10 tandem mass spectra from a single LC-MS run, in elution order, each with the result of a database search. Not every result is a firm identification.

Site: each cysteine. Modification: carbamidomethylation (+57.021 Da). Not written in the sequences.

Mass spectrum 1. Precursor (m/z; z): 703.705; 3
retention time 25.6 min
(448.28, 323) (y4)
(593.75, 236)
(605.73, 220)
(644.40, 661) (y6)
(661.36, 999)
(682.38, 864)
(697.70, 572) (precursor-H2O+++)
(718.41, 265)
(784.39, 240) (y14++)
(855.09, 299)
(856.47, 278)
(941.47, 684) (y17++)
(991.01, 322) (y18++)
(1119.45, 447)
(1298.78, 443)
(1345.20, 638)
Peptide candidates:
- KVQSVGEKMEM(ox)TTPVITSK (prob. 0.65)
- KVQSVGEKM(ox)EMTTPVITSK (prob. 0.25)

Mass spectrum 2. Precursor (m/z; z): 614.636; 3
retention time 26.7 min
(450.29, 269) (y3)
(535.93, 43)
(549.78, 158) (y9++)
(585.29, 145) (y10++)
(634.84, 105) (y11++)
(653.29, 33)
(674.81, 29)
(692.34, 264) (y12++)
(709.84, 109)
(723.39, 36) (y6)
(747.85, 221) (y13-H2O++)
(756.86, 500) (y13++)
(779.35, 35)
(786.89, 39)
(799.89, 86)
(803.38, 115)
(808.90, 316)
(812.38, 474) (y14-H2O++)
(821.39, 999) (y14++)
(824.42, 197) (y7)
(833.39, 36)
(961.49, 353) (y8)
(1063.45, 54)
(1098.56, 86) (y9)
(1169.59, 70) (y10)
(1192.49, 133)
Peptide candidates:
- SLEEDVAHHTTGDFRK (prob. 0.99)
PTMs: none
Chemical formula: C78H120N24O28
Matched intensity: 79%
Bond coverage: 10 of 15
Protein match: Annexin D1 (ANN1, Q9SYT0)
Residues: 132-147

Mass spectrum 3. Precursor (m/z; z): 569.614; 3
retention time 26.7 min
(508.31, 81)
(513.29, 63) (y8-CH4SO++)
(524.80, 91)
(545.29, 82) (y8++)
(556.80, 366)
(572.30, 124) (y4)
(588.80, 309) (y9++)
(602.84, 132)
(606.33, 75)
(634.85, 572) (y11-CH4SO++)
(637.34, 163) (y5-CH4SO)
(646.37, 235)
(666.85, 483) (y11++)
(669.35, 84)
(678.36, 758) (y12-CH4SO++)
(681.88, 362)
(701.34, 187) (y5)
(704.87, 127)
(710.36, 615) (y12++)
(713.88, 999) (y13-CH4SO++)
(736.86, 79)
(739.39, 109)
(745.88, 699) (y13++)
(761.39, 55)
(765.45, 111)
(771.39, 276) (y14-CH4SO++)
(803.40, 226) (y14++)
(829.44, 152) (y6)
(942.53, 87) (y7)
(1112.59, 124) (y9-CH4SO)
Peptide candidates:
- TDASGVSM(ox)LKEHLM(ox)R (prob. 0.99)
PTMs: oxidation on M8 and oxidation on M14
Chemical formula: C69H119N21O25S2
Matched intensity: 76%
Bond coverage: 10 of 14
Protein match: Nucleic acid-binding, OB-fold-like protein (F24G16.250, Q9M1X8)
Residues: 242-256

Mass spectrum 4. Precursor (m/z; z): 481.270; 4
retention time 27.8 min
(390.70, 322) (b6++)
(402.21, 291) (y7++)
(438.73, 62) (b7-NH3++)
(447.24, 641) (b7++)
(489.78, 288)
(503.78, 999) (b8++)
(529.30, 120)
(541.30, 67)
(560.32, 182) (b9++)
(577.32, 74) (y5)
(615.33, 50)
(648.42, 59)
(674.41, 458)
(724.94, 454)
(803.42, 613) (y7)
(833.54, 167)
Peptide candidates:
- RRTDHNLLIPESELTK (prob. 0.90)
PTMs: none
Chemical formula: C82H140N26O27
Matched intensity: 66%
Bond coverage: 5 of 15

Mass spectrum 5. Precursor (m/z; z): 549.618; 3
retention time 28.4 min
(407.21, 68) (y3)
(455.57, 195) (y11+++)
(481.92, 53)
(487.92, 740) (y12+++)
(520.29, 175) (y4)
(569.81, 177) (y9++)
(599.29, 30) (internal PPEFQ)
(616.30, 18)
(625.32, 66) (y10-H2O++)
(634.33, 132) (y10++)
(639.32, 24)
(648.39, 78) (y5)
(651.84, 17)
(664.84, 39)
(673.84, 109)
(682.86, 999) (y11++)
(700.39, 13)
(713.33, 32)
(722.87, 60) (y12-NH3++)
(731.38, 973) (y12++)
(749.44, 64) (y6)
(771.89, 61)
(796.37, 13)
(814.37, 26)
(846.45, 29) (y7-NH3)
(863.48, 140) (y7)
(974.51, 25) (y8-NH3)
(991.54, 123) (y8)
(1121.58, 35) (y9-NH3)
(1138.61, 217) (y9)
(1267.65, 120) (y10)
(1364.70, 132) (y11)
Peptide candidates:
- NAPPEFQNTKLMTR (prob. 0.99)
PTMs: none
Chemical formula: C71H115N21O22S
Matched intensity: 92%
Bond coverage: 10 of 13
Protein match: Oxygen-evolving enhancer protein 1-1, chloroplastic (PSBO1, P23321)
Residues: 153-166

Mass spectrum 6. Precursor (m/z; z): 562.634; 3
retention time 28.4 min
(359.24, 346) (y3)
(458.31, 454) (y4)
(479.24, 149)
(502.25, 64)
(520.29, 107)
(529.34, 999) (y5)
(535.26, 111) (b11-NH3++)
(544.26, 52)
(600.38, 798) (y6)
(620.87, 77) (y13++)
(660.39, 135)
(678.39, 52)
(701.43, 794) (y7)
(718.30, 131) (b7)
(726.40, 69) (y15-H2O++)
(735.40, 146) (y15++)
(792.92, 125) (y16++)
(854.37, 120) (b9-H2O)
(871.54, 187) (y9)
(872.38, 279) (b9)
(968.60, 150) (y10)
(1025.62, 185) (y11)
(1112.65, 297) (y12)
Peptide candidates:
- TDDNKSGPGLTAAVIAR (prob. 0.99)
PTMs: none
Chemical formula: C70H120N22O26
Matched intensity: 90%
Bond coverage: 13 of 16

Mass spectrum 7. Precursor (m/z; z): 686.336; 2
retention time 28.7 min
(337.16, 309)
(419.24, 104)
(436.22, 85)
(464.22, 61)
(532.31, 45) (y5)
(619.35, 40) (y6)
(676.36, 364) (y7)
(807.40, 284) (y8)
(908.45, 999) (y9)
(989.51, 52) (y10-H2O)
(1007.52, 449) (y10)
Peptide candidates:
- GSGYVTMGSINSAK (prob. 0.90)
PTMs: none
Chemical formula: C57H94N16O21S
Matched intensity: 80%
Bond coverage: 6 of 13

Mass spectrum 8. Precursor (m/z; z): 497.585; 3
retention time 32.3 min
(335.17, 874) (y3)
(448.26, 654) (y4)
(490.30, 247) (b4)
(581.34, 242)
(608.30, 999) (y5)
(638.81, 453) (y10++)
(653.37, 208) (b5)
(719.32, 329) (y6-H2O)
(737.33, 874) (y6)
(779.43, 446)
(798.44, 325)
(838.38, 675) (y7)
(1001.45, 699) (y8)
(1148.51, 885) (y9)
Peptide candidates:
- TIKFYTECLGMK (prob. 0.99)
PTMs: only the fixed ones
Chemical formula: C67H107N15O19S2
Matched intensity: 87%
Bond coverage: 8 of 11

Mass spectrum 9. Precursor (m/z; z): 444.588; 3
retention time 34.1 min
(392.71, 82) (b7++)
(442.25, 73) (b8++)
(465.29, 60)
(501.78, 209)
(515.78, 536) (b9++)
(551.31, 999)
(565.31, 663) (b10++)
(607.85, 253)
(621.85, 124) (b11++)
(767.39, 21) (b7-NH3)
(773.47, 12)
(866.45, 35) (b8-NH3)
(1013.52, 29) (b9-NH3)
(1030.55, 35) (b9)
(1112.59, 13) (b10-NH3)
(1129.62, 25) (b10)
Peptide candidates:
- GDRGELRVFVIA (prob. 0.90)
PTMs: none
Chemical formula: C59H98N18O17
Matched intensity: 52%
Bond coverage: 5 of 11

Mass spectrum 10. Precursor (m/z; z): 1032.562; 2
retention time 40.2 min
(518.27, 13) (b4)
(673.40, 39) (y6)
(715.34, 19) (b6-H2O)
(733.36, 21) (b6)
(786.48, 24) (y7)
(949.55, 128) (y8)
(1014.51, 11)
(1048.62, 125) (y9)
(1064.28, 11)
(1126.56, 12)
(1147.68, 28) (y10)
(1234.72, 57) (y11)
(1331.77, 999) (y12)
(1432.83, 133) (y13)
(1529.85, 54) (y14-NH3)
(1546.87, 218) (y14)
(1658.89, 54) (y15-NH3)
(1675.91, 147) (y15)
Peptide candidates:
- LFQENTPSVVYITNLAVR (prob. 0.99)
PTMs: none
Chemical formula: C94H150N24O28
Matched intensity: 98%
Bond coverage: 10 of 17

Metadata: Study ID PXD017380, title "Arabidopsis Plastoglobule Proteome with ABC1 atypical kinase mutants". The sample was prepared from Arabidopsis thaliana. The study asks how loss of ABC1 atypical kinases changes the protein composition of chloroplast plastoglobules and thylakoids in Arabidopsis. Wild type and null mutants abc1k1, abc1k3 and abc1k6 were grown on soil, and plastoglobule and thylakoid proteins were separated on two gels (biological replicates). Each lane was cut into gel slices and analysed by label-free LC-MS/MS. Sample conditions: strain: Col-0; time: 2.5 weeks growth; medium: soil, 16 hour photoperiod. The digestion used trypsin. Data were collected on Q Exactive.